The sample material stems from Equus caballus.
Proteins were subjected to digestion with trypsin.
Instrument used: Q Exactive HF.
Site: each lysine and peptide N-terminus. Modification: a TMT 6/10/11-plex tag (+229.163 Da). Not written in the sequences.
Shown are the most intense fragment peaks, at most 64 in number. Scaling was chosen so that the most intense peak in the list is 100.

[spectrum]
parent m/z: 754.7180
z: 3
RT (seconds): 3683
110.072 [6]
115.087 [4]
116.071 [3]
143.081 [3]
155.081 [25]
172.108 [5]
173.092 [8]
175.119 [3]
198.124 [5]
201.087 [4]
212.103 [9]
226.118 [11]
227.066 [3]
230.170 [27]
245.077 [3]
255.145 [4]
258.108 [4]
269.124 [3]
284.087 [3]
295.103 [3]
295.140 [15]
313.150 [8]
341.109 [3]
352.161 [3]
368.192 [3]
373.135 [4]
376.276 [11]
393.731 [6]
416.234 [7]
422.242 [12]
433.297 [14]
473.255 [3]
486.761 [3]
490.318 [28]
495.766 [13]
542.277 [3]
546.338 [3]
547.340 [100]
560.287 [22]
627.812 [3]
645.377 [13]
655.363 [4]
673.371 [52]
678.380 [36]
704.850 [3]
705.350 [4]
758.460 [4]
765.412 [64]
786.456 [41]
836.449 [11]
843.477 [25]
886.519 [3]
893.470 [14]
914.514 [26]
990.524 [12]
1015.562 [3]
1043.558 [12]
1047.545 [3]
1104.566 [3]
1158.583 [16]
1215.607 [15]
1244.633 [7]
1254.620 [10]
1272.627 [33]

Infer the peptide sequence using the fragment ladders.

Given a precursor m/z of 754.7180 and a charge of 3+, the neutral mass equals 2261.132 Da.

The y series is read from the C-terminus and starts from water plus a proton (19.018):
y1 376.276: +357.258 = K(+229.16)
y2 433.297: +57.021 = G
y3 490.318: +57.021 = G
y4 547.340: +57.022 = G
y5 678.380: +131.040 = M
y6 765.412: +87.032 = S
y7 836.449: +71.037 = A
y8 893.470: +57.021 = G
y9 990.524: +97.054 = P
y10 1047.545: +57.021 = G
y11 1104.566: +57.021 = G
Step from the last y ion to MH+: 1157.57 = an open gap

b ladder, read from the N-terminal end, beginning with a proton (1.007):
b ion 416.234: +415.227 = a gap consistent with W, or A + D, or E + G, after taking off the terminal +229.16
b ion 473.255: +57.021 = G
b ion 560.287: +87.032 = S
b ion 673.371: +113.084 = L/I
b ion 786.456: +113.085 = L/I
b ion 843.477: +57.021 = G
b ion 914.514: +71.037 = A
b ion 1043.558: +129.044 = E
b ion 1158.583: +115.025 = D
b ion 1215.607: +57.024 = G
b ion 1272.627: +57.020 = G

Reading, N- to C-terminus: (415.227 Da)GSLLGAEDGGPGASMGGGK (unresolved stretches are given as masses). L stands for leucine or isoleucine, which have the same mass.

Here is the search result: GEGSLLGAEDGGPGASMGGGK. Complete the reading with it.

Gap 415.227 -> [TMT6plex]-GE (415.227)
The peptide's calculated mass is 2261.136 Da.

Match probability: 0.99
Labelled peaks:
GP internal: 155.081
AE-CO internal: 173.092
AE internal: 201.087
GGP internal: 212.103
PGA internal: 226.118
ED-H2O internal: 227.066
cleaved tag: 230.170
ED internal: 245.077
GAE internal: 258.108
GGPG internal: 269.124
PGAS internal: 313.150
GAED internal: 373.135
y1: 376.276
b2: 416.234
y2: 433.297
b3: 473.255
y9-H2O++: 486.761
y3: 490.318
y9++: 495.766
b4-H2O: 542.277
y4: 547.340
b4: 560.287
a5: 645.377
b5-H2O: 655.363
b5: 673.371
y5: 678.380
a6: 758.460
y6: 765.412
b6: 786.456
y7: 836.449
b7: 843.477
a8: 886.519
y8: 893.470
b8: 914.514
y9: 990.524
a9: 1015.562
b9: 1043.558
y10: 1047.545
y11: 1104.566
b10: 1158.583
b11: 1215.607
a12: 1244.633
b12-H2O: 1254.620
b12: 1272.627